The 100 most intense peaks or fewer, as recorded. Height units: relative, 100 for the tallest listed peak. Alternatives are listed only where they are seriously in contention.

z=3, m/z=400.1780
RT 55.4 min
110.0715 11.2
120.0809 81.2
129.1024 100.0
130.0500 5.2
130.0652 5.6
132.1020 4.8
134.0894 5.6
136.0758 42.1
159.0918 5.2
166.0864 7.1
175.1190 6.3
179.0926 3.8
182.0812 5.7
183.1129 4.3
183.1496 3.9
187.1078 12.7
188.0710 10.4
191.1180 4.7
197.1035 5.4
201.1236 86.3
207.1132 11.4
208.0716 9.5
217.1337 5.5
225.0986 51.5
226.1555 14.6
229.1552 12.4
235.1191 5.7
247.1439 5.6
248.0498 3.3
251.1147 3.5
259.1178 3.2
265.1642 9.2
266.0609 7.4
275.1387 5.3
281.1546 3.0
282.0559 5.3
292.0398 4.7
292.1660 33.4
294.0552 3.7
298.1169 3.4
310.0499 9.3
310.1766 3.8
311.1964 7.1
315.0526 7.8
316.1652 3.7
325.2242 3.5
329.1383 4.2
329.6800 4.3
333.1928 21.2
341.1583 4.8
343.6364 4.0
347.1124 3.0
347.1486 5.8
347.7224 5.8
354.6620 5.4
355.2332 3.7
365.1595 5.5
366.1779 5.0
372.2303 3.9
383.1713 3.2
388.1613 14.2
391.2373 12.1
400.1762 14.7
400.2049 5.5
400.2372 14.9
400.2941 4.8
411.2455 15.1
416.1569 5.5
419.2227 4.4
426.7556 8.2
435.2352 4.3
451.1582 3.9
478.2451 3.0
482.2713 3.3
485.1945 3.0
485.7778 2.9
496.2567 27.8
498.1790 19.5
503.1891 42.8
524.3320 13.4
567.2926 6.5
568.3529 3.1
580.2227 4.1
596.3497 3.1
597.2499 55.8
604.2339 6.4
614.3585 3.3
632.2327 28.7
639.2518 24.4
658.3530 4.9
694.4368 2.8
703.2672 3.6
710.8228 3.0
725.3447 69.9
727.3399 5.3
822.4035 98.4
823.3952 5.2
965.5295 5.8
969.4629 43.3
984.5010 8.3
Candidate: SHYDEAYKW
Confidence: 99%
Mods: none | Molecular formula: C56H71N13O17 | Theoretical neutral mass: 1197.5091 Da | Bonds covered: 6 of 8 | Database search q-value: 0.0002 | Protein match: Amyloid protein-binding protein 2 (APPBP2, Q92624) | Location: 220-228 | Protein's organism: Homo sapiens
Assignments: 333.19 -> y2 | 496.26 -> y3 | 567.29 -> y4 | 225.10 -> b2 | 388.16 -> b3 | 503.19 -> b4 | 632.23 -> b5 | 703.27 -> b6 | 316.17 -> y2-17 | 478.25 -> y3-18 | 197.10 -> a2 | 604.23 -> a5 | 400.18 -> parent^3+ | 416.16 -> int HYD | 110.07 -> immonium H | 136.08 -> immonium Y | 159.09 -> immonium W

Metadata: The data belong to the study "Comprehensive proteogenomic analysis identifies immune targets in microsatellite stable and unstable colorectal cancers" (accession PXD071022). The origin of the sample is Homo sapiens. Experimental condition: material: primary tumor tissue (colon); clinical group: colorectal adenocarcinoma; extract: HLA class I peptides (W6/32 immunoprecipitation). Keep in mind that nobody digested this sample with a protease before measuring it. Acquisition was done on Orbitrap Ascend.